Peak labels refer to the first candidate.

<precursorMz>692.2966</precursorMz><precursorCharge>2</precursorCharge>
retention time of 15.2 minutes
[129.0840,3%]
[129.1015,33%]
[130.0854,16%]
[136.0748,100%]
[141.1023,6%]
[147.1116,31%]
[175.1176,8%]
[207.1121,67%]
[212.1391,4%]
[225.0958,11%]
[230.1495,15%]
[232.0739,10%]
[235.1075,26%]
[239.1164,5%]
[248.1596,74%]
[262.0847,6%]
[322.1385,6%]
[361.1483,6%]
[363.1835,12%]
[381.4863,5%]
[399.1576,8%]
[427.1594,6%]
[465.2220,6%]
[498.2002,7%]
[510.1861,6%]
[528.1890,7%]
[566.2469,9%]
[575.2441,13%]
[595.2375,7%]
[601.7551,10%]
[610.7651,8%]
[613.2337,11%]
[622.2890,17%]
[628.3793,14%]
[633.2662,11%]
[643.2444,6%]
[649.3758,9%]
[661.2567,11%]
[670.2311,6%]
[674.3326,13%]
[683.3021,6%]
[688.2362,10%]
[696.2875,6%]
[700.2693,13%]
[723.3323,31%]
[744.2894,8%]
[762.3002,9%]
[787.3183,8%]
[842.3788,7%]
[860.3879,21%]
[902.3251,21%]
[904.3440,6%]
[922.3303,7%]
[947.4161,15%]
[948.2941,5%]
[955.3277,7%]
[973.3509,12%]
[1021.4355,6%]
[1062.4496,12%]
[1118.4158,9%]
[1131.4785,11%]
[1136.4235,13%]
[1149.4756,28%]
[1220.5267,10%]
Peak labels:
imm Y: 136.0748
y2+: 248.1596
a2+: 207.1121
y1-H2O+: 129.1015
y6+: 723.3323
y1+: 147.1116
y10+: 1149.4756
b2+: 235.1075
y7+: 860.3879
y5+: 622.2890
y1-NH3+: 130.0854
y8+: 947.4161
y2-H2O+: 230.1495
y10++: 575.2441
b10+: 1136.4235
y9+: 1062.4496
y3+: 363.1835
internal SH: 225.0958
b6+: 661.2567
y10-H2O+: 1131.4785
y11+: 1220.5267
y11-H2O++: 601.7551
b7+: 762.3002
b10-H2O+: 1118.4158
y10-H2O++: 566.2469
y11++: 610.7651
b7-H2O+: 744.2894
b8+: 922.3303
y7-H2O+: 842.3788
internal TC(+57.02): 262.0847
b3+: 322.1385
b6-H2O+: 643.2444
Likeliest peptide: YASDSHTC(+57.02)VDTK
Confidence: very strong
Chemical formula: C56H86N16O23S
Cleavages seen: 11 of 11
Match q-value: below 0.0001
Protein match: Acyl-coenzyme A synthetase ACSM3, mitochondrial (Acsm3, Q3UNX5)
Location: 208-219
Neutral mass: 1382.579 Da
Order not fixed by the main ion series: none

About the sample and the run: Sampled organism(s): Mus musculus. Experimental condition: material: liver; extract: carbamyl-lysine peptide immunoenrichment. enzyme=trypsin. These are HCD spectra acquired on Orbitrap Fusion Lumos.